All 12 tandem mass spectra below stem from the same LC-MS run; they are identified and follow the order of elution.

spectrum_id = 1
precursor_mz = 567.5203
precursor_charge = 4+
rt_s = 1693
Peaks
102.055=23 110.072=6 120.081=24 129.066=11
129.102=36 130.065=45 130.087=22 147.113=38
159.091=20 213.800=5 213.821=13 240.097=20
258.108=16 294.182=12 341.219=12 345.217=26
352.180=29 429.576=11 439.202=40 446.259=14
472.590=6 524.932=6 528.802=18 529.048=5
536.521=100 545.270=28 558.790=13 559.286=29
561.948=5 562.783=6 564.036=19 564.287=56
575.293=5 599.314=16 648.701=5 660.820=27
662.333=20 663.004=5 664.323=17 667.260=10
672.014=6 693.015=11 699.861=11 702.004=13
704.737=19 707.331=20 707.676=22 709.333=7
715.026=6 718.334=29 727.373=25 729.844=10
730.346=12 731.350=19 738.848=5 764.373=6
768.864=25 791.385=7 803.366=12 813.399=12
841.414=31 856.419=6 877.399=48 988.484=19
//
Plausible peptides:
  STREAWTDGRQSTESETPTK (prob. 0.99)
Monoisotopic mass: 2266.0462 Da
Marked peaks: E immonium at 102.055; y1-H2O at 129.102; y1-NH3 at 130.087; y1 at 147.113; W immonium at 159.091; y3 at 345.217; y4 at 446.259; b5 at 545.270; y5 at 575.293; y12++ at 660.820; y6 at 662.333; y13-H2O++ at 709.333; y13++ at 718.334; b13-H2O++ at 729.844; b13-NH3++ at 730.346; b6 at 731.350; b13++ at 738.848; y14++ at 768.864; y7 at 791.385; b14++ at 803.366

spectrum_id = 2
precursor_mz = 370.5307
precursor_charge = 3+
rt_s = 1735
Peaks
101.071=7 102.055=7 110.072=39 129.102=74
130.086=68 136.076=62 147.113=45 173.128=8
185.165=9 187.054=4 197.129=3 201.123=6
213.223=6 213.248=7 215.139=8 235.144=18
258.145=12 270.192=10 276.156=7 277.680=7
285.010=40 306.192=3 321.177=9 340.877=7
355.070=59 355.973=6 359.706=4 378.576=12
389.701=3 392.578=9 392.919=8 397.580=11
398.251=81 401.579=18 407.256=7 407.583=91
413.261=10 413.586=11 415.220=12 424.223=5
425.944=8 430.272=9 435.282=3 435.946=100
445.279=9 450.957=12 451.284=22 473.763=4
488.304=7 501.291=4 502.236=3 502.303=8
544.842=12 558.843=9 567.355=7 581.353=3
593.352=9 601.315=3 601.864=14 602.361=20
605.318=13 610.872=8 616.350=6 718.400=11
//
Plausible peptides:
  YVEIARQCK (prob. 0.98)
Monoisotopic mass: 1108.5699 Da
Marked peaks: Q immonium at 101.071; E immonium at 102.055; y1-H2O at 129.102; y1-NH3 at 130.086; Y immonium at 136.076; y1 at 147.113; a2 at 235.144; y6++ at 359.706; y7-H2O++ at 415.220; y7++ at 424.223; y8++ at 473.763; y5 at 605.318; y6 at 718.400

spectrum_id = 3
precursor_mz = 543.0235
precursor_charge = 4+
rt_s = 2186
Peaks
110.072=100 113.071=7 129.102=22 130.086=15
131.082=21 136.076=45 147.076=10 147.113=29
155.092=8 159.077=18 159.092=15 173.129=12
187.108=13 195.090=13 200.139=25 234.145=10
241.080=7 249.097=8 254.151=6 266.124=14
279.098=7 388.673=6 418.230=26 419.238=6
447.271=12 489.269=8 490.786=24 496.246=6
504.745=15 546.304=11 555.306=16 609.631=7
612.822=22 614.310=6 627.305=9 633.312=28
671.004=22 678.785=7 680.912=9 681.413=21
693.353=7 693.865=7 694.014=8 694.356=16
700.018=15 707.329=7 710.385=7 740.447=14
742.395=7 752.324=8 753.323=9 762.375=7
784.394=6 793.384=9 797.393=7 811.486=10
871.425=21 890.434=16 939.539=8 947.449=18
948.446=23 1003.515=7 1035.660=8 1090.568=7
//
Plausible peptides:
  ASLASRYDSPLHSASHAPSSK (prob. 0.99)
Monoisotopic mass: 2168.0610 Da
Marked peaks: H immonium at 110.072; y1-H2O at 129.102; y1-NH3 at 130.086; a2 at 131.082; Y immonium at 136.076; y1 at 147.113; b2 at 159.077; y2 at 234.145; b3-H2O at 254.151; internal YD at 279.098; y4 at 418.230; y5 at 489.269; y10++ at 504.745; y17+++ at 609.631; y18+++ at 633.312; y19+++ at 671.004; b13++ at 693.353; y20+++ at 700.018; y8 at 784.394; y9 at 871.425

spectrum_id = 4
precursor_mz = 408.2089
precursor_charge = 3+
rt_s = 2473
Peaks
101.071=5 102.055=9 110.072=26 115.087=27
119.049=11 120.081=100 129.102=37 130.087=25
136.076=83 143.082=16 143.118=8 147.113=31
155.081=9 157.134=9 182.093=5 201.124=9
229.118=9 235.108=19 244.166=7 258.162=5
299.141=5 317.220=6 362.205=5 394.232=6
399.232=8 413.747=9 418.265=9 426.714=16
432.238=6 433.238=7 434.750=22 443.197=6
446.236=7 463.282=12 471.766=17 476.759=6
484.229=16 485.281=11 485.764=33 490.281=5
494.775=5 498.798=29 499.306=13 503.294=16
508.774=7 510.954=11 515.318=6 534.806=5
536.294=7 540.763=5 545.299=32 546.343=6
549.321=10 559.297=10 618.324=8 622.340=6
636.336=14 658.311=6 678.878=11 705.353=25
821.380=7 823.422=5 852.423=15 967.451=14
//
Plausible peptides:
  AALDFSDAREK (prob. 0.99)
Monoisotopic mass: 1221.5990 Da
Marked peaks: E immonium at 102.055; a2 at 115.087; F immonium at 120.081; y1-H2O at 129.102; y1-NH3 at 130.087; b2 at 143.082; y1 at 147.113; y7++ at 426.714; y8++ at 484.229; y4-H2O at 485.281; y4 at 503.294; y5 at 618.324; y6 at 705.353; y7 at 852.423; y8 at 967.451

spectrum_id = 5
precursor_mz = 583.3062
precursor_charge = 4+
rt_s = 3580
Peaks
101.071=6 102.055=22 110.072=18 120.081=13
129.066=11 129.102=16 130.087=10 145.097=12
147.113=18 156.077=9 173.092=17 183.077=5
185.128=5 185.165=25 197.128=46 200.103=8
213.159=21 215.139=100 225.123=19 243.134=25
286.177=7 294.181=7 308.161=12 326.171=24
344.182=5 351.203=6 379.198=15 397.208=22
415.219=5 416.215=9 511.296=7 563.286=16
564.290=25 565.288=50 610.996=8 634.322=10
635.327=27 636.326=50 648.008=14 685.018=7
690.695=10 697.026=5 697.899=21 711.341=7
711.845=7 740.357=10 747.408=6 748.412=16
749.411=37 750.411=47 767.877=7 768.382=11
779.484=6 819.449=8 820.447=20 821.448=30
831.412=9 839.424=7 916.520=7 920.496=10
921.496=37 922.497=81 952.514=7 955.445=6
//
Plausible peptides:
  ELEQNANHPHRIEIQNIFK (prob. 0.90)
Monoisotopic mass: 2329.1927 Da
Marked peaks: Q immonium at 101.071; a1 at 102.055; H immonium at 110.072; F immonium at 120.081; y1-H2O at 129.102; y1-NH3 at 130.087; y1 at 147.113; a2 at 215.139; b2-H2O at 225.123; b2 at 243.134; y2 at 294.181; a3 at 344.182; y15+++ at 610.996; y11++ at 697.899; b12-NH3++ at 711.845

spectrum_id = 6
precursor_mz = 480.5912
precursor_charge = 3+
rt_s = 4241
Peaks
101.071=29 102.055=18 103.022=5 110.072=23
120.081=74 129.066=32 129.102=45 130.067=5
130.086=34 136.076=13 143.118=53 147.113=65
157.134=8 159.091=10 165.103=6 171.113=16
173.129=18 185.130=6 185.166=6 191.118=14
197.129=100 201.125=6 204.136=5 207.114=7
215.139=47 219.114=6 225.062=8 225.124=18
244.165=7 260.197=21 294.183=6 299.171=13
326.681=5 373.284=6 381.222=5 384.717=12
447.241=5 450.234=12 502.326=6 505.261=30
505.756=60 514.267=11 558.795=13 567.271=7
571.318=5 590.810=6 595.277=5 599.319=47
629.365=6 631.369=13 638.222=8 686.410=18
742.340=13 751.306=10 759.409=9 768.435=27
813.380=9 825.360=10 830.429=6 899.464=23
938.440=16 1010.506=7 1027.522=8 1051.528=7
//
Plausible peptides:
  EIGLQMHEELLK (prob. 0.99)
Monoisotopic mass: 1438.7490 Da
Marked peaks: Q immonium at 101.071; a1 at 102.055; H immonium at 110.072; y1-H2O at 129.102; y1-NH3 at 130.086; internal IG-CO at 143.118; y1 at 147.113; internal IG at 171.113; a2 at 215.139; b2-H2O at 225.124; y2 at 260.197; internal GLQ at 299.171; y3 at 373.284; y6++ at 384.717; y7++ at 450.234; y4 at 502.326; y8-H2O++ at 505.261; y8-NH3++ at 505.756; y8++ at 514.267; y10-NH3++ at 590.810; y10++ at 599.319; y5 at 631.369; y6 at 768.435; y7 at 899.464; b8 at 938.440; y8-NH3 at 1010.506; y8 at 1027.522

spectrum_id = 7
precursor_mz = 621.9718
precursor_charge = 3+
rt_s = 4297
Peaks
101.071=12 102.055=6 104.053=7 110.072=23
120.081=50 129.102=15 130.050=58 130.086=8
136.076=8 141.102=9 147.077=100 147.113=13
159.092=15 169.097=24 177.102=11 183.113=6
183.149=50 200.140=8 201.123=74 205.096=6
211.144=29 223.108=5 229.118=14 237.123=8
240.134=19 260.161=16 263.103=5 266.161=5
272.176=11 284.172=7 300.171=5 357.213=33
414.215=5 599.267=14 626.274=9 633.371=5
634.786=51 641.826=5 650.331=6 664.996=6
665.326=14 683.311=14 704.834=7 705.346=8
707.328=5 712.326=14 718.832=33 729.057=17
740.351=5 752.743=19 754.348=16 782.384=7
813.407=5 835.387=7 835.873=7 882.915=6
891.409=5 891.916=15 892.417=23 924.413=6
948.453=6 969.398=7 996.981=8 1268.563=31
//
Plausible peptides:
  WLNVHYHCSGAPAAPLQ (prob. 0.99)
Monoisotopic mass: 1862.8886 Da
Marked peaks: Q immonium at 101.071; H immonium at 110.072; y1-NH3 at 130.050; Y immonium at 136.076; internal AP-CO at 141.102; y1 at 147.077; W immonium at 159.092; internal AP at 169.097; internal PL-CO at 183.149; internal PL at 211.144; internal APA at 240.134; y2 at 260.161; a2 at 272.176; b2 at 300.171; y3 at 357.213; b3 at 414.215; b10++ at 599.267; b11-NH3++ at 626.274; b11++ at 634.786; b12++ at 683.311; b13++ at 718.832; b14++ at 754.348; b6 at 813.407; b11 at 1268.563

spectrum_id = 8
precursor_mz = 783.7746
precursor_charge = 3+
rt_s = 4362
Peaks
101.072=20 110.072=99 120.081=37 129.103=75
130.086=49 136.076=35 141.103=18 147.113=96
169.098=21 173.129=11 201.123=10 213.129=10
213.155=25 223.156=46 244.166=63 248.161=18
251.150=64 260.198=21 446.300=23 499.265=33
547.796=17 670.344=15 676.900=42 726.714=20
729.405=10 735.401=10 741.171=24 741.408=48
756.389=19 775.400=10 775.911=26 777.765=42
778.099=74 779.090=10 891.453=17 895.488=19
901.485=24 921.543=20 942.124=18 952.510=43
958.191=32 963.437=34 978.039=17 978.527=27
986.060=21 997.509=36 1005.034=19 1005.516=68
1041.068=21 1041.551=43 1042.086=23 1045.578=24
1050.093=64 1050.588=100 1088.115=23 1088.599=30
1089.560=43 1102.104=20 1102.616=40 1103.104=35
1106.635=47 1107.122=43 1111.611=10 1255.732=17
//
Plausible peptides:
  HLQEGRLYPPLNTIRDVSLK (prob. 0.90)
Monoisotopic mass: 2348.2965 Da
Marked peaks: Q immonium at 101.072; H immonium at 110.072; y1-H2O at 129.103; y1-NH3 at 130.086; Y immonium at 136.076; y1 at 147.113; internal SL-CO at 173.129; internal SL at 201.123; a2 at 223.156; b2 at 251.150; y2 at 260.198; y4 at 446.300; b8++ at 499.265; b9++ at 547.796; y12++ at 676.900; p-H2O+++ at 777.765; p-NH3+++ at 778.099; y16++ at 921.543; b16++ at 952.510; y17++ at 986.060; b8 at 997.509; y18-H2O++ at 1041.068; b18++ at 1045.578; y18++ at 1050.093; y18++ isotope at 1050.588; b19++ at 1102.104; b19++ isotope at 1102.616; y19++ at 1106.635; y11 at 1255.732

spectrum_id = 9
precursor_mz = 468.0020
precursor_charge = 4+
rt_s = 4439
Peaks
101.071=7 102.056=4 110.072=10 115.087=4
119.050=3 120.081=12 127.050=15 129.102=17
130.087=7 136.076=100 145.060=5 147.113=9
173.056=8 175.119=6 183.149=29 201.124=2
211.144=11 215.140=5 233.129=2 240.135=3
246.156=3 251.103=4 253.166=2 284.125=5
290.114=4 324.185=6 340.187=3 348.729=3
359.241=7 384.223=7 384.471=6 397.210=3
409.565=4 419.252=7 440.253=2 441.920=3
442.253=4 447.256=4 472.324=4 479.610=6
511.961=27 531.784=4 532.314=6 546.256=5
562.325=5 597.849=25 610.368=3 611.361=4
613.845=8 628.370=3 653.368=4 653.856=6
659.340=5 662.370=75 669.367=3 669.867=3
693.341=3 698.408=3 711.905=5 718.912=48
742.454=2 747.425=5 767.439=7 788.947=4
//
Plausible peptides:
  GDYPLEAVRMQHLIAR (prob. 0.99)
Monoisotopic mass: 1867.9727 Da
Marked peaks: Q immonium at 101.071; E immonium at 102.056; H immonium at 110.072; Y immonium at 136.076; a2 at 145.060; b2 at 173.056; y1 at 175.119; internal PL-CO at 183.149; internal PL at 211.144; y2 at 246.156; internal PLE at 340.187; y3 at 359.241; y13++++ at 384.223; y13++++ isotope at 384.471; y11+++ at 441.920; y11+++ isotope at 442.253; y4 at 472.324; y12+++ at 479.610; y13+++ at 511.961; b5 at 546.256; y9++ at 562.325; y10++ at 597.849; y11-H2O++ at 653.368; y11-NH3++ at 653.856; y11++ at 662.370; y12++ at 718.912; y13++ at 767.439

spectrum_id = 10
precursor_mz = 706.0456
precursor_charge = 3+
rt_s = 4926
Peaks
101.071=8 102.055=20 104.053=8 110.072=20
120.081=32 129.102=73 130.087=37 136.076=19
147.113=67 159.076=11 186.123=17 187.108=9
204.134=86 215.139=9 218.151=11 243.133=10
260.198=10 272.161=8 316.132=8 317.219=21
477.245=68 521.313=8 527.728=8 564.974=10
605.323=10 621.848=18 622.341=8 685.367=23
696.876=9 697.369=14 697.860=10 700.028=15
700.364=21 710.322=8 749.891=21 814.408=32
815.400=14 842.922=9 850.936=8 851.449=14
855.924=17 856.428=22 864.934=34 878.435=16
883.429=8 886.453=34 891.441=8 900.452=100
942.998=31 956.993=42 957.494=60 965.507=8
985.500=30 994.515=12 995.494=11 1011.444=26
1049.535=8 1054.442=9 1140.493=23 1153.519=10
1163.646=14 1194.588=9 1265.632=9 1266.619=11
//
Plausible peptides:
  (pyro)-QLAERRTDIFGVEETAIGK (prob. 0.90)
Monoisotopic mass: 2115.0960 Da
Marked peaks: Q immonium at 101.071; E immonium at 102.055; F immonium at 120.081; y1-H2O at 129.102; y1-NH3 at 130.087; y1 at 147.113; y2-H2O at 186.123; y2-NH3 at 187.108; y2 at 204.134; y3 at 317.219; b8++ at 477.245; b12++ at 685.367; p-NH3+++ at 700.364; b13++ at 749.891; b14++ at 814.408; b15-H2O++ at 855.924; b15-NH3++ at 856.428; b15++ at 864.934; y9-NH3 at 886.453; b16-H2O++ at 891.441; b16++ at 900.452; b17++ at 956.993; b17++ isotope at 957.494; b18++ at 985.500; b9-NH3 at 1049.535

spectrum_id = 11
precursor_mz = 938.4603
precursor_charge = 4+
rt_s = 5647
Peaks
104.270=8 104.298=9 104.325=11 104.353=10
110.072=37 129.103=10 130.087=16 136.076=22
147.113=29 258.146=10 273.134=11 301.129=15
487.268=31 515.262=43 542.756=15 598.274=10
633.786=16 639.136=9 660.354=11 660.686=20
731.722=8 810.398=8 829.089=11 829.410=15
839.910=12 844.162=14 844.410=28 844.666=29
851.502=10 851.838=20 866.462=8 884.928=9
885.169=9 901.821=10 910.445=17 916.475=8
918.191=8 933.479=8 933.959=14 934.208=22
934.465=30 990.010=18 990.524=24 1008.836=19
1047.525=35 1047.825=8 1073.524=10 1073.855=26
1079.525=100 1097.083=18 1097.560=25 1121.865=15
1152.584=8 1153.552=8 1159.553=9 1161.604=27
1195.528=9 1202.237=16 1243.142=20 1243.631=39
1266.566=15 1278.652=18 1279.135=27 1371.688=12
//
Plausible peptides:
  ITYHPDGPEGQAYEVDFTPPFRRISMVEELEK (prob. 0.90)
Monoisotopic mass: 3749.8036 Da
Marked peaks: H immonium at 110.072; y1-H2O at 129.103; y1-NH3 at 130.087; Y immonium at 136.076; y1 at 147.113; y2-H2O at 258.146; internal YH-CO at 273.134; internal YH at 301.129; a4 at 487.268; b4 at 515.262; b11++ at 598.274; b12++ at 633.786; y16+++ at 660.354; y16+++ isotope at 660.686; y18+++ at 731.722; y20+++ at 829.089; y29++++ at 844.162; y29++++ isotope at 844.410; y29++++ 2nd isotope at 844.666; y30++++ at 884.928; y15++ at 916.475; p-H2O++++ at 933.959; p-NH3++++ at 934.208; p-NH3++++ isotope at 934.465; y16++ at 990.010; y26+++ at 1008.836; y17++ at 1047.525; y28+++ at 1079.525; y18++ at 1097.083; y19-H2O++ at 1152.584; y19++ at 1161.604; b11 at 1195.528; b31+++ at 1202.237; y20++ at 1243.142; b12 at 1266.566; y21++ at 1278.652

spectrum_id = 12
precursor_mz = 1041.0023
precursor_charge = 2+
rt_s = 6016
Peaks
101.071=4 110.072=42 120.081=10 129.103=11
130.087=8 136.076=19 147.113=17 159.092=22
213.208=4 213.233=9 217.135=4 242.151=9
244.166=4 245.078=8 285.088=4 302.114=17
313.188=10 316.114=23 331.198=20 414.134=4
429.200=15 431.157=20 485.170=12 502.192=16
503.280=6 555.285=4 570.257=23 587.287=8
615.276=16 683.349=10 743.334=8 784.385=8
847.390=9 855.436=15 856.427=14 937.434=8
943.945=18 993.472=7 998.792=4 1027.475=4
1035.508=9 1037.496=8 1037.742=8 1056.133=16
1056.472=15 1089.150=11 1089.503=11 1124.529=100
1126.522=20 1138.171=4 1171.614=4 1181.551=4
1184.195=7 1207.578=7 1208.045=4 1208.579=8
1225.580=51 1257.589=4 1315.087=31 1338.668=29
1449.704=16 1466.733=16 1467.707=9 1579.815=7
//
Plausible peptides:
  WDEALQLTPGDATLYEMK (prob. 0.99)
Monoisotopic mass: 2079.9823 Da
Marked peaks: Q immonium at 101.071; y1-H2O at 129.103; y1-NH3 at 130.087; Y immonium at 136.076; y1 at 147.113; W immonium at 159.092; internal LQ at 242.151; internal DE at 245.078; b2 at 302.114; internal ALQ at 313.188; internal DEA at 316.114; internal DEAL at 429.200; b3 at 431.157; b4 at 502.192; y4 at 570.257; a5 at 587.287; b5 at 615.276; y5 at 683.349; b6 at 743.334; y6 at 784.385; y7 at 855.436; b7 at 856.427; y9 at 1027.475; b9-NH3 at 1037.496; y10 at 1124.529; y11-H2O at 1207.578; b11-H2O at 1208.579; y11 at 1225.580; y12 at 1338.668; y13-NH3 at 1449.704; y13 at 1466.733; y14 at 1579.815

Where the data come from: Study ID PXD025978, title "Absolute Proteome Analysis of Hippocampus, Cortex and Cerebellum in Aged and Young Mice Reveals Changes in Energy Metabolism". Sample species: Mus musculus. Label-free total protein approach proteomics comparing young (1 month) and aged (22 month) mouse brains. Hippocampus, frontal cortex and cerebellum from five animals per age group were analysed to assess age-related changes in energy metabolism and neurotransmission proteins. Recorded for this sample: strain: C57BL/10J; extract: SDS lysate, MED FASP LysC and trypsin digest. Protein digestion was performed with trypsin. Peptides were fragmented with HCD and the spectra were recorded on Q Exactive HF.